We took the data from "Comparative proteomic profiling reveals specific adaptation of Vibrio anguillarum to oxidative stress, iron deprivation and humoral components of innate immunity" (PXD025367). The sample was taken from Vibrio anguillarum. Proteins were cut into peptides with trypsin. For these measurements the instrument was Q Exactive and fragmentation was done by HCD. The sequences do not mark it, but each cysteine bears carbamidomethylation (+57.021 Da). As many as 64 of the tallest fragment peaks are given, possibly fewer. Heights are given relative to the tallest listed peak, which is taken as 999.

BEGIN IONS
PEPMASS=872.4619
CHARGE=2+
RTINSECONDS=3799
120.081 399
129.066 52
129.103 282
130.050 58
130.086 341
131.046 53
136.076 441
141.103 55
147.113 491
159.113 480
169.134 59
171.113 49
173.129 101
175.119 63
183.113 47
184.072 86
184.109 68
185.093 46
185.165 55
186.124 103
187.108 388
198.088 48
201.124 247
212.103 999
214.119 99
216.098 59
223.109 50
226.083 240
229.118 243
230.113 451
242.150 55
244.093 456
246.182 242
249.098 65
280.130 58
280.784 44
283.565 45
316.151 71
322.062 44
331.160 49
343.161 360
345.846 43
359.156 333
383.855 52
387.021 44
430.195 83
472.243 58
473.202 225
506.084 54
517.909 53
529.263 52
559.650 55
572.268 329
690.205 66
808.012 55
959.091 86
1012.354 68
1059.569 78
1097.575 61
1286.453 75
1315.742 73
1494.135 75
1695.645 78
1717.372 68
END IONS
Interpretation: (+43.01)-SVENVLSLIQENEVK
P(correct): 0.90
Mods: carbamylation on the N-terminus | Elemental formula: C74H126N20O28 | Theoretical neutral mass: 1742.9050 Da | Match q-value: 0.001 | Observed mass: 1742.909 Da
Identified fragments:
129.103 → y1-H2O
130.086 → y1-NH3
131.046 → b1
147.113 → y1
212.103 → b2-H2O
230.113 → b2
246.182 → y2
331.160 → a3
343.161 → internal VEN
359.156 → b3
472.243 → y4-NH3
473.202 → b4
572.268 → b5
1059.569 → y9